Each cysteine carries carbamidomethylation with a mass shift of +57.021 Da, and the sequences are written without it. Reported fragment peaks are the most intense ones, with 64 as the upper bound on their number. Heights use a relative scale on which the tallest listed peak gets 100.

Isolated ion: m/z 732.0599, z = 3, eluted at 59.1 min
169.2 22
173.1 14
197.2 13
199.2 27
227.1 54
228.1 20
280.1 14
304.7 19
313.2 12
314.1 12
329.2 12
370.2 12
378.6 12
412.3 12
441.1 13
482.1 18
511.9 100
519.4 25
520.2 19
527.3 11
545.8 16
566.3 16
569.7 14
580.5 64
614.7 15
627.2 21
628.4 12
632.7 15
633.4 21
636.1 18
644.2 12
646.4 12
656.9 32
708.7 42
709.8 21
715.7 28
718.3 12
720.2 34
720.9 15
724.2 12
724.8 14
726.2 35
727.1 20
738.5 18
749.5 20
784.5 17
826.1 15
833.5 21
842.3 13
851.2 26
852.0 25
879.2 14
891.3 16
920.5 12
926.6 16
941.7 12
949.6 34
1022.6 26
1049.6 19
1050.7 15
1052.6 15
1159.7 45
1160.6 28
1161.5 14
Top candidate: LLAPVTALGAQPYDSAGHGTVR (confidence 0.90)
Formula: C97H156N28O30
Calculated monoisotopic mass: 2193.1542 Da
Precursor mass error: +1.7 ppm
Intensity explained: 31%
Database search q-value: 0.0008
Taxon: Methylorubrum extorquens
Neutral mass: 2193.158 Da
Order taken from the database: A3-V5, T6-L8, G9-A10, P12-D14, A16-R22
Explained peaks: 199.2 [a2], 227.1 [b2], 280.1 [b3-H2O], 580.5 [y11++], 644.2 [y12++], 656.9 [y20+++], 708.7 [y14++], 726.2 [precursor-H2O+++], 749.5 [b15++], 784.5 [y8], 851.2 [y17++], 1159.7 [y11], 1160.6 [y11 M+1]

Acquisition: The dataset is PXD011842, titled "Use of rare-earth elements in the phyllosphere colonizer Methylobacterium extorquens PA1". Sample origin: Methylorubrum extorquens PA1. Experimental condition: strain: PA1; material: bacterial cells; setting: in planta (Arabidopsis thaliana phyllosphere). The enzyme used for digestion was trypsin. Peptides were fragmented with HCD and the spectra were recorded on Orbitrap Fusion. Fragments were measured at unit resolution, so match them within 0.5 m/z.